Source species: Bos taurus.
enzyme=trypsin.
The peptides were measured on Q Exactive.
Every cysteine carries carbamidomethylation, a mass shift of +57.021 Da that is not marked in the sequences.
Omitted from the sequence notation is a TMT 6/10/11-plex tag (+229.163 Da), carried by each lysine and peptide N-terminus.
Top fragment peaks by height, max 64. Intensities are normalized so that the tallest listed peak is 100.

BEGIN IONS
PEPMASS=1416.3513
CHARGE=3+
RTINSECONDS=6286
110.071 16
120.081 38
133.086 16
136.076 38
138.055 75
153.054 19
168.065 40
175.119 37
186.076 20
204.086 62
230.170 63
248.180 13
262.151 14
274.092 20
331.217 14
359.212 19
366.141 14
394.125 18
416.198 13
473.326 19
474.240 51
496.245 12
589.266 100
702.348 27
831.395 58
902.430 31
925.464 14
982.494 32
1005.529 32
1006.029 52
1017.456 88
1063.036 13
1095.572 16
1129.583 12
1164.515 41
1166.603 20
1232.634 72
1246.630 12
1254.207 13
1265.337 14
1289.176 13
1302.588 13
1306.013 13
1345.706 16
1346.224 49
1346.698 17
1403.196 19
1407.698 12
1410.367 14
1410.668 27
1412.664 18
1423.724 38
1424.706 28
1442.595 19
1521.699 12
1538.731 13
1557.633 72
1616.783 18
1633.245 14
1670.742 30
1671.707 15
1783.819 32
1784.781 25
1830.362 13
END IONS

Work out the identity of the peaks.
120.081 imm F, 136.076 imm Y, 175.119 y1, 230.170 cleaved tag, 331.217 a1, 359.212 b1, 394.125 internal YDD, 474.240 b2, 496.245 y4, 589.266 b3, 702.348 b4, 831.395 b5, 902.430 b6, 925.464 y9, 982.494 y10, 1005.529 y17^2+, 1006.029 y17^2+ 13C, 1017.456 b7, 1063.036 y18^2+, 1095.572 y11, 1164.515 b8, 1166.603 y12, 1232.634 y21^2+, 1289.176 y22^2+, 1345.706 y23^2+, 1410.367 precursor-H2O^3+, 1410.668 precursor-NH3^3+, 1412.664 b20^2+, 1423.724 y14, 1442.595 b10, 1521.699 y15-NH3, 1538.731 y15, 1557.633 b11, 1670.742 b12, 1783.819 b13

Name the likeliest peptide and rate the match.
EDDLEADFYDDLIPLEDNKDQEALGSGLATSSFR
P(correct): 99%

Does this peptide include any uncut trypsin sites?
The chain stayed uncut after K19, which makes 1.